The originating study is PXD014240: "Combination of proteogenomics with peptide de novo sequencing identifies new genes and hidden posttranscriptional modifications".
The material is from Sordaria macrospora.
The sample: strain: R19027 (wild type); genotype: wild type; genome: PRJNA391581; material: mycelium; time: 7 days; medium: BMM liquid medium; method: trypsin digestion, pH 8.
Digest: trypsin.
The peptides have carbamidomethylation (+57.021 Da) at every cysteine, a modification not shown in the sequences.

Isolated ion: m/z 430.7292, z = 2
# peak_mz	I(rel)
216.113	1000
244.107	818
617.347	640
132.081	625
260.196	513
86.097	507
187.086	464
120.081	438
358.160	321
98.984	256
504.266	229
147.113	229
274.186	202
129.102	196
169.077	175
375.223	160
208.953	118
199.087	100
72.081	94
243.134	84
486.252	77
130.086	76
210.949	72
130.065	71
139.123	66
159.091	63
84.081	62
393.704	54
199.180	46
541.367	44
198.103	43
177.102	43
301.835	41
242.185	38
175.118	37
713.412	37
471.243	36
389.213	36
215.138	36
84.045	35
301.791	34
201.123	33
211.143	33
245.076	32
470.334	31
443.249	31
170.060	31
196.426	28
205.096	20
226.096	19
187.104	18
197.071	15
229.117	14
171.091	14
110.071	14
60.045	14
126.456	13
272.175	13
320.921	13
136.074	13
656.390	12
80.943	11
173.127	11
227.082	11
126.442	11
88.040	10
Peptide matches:
- GWIEDLK (confident, 99%)
Molecular formula: C40H61N9O12
Calculated mass: 859.4440 Da
Bonds covered: 5 of 6
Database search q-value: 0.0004
Protein match: Phytanoyl-CoA dioxygenase (SMACR_04372, A0A8S8ZDE0)
Taxon: Sordaria macrospora
Measured neutral mass: 859.444 Da
Peaks accounted for: 147.113 y1+ +K, 260.196 y2+ +L, 375.223 y3+ +D, 504.266 y4+ +E, 617.347 y5+ +I, 244.107 b2+ +GW, 129.102 y1-H2O+, 130.086 y1-NH3+, 242.185 y2-H2O+, 486.252 y4-H2O+, 393.704 y6-NH3++, 226.096 b2-H2O+, 216.113 a2+, 201.123 int. DL-CO, 215.138 int. IE-CO, 229.117 int. DL, 243.134 int. IE, 245.076 int. ED, 358.160 int. IED, 471.243 int. IEDL, 84.045 imm E-H2O, 84.081 imm K-NH3, 86.097 imm L/I, 88.040 imm D, 159.091 imm W